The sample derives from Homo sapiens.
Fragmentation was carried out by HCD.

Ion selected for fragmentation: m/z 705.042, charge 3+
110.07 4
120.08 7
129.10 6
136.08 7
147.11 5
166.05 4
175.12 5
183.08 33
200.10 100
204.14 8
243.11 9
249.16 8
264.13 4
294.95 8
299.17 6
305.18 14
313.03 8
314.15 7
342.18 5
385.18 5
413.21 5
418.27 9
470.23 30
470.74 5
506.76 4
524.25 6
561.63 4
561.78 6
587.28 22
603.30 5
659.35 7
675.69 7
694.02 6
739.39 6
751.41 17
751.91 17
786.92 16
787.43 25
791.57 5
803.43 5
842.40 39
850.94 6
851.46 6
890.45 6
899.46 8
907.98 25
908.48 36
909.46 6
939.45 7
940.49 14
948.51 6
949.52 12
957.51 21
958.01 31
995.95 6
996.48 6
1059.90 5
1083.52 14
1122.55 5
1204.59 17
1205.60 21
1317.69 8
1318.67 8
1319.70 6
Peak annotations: imm. H 110.07; y1-H2O 129.10; imm. Y 136.08; y1 147.11; b2-NH3 183.08; b2 200.10; y2 204.14; internal-NQ 243.11; b3 299.17; y3 305.18; internal-NQA 314.15; internal-QVN 342.18; internal-NQAA 385.18; b4 413.21; y4 418.27; y9^2 470.74; b5-NH3 524.25; y12^2 659.35; y14^2 751.41; y14^2 M+1 751.91; y15^2 786.92; y15^2 M+1 787.43; y8 803.43; y16^2 850.94; y17-NH3^2 899.46; y17^2 907.98; y9 940.49; y18-H2O^2 948.51; y18^2 957.51; y18^2 M+1 958.01; y11 1204.59; y11 M+1 1205.60; y12 1317.69
Putative peptide: AQVNQAALLTYHENAALTGK (prob. 99%)
PTMs: none
Chemical formula: C92H149N27O30
Stretches of unproven order: A1-Q2, A7-L8, T10-Y11, E13-A16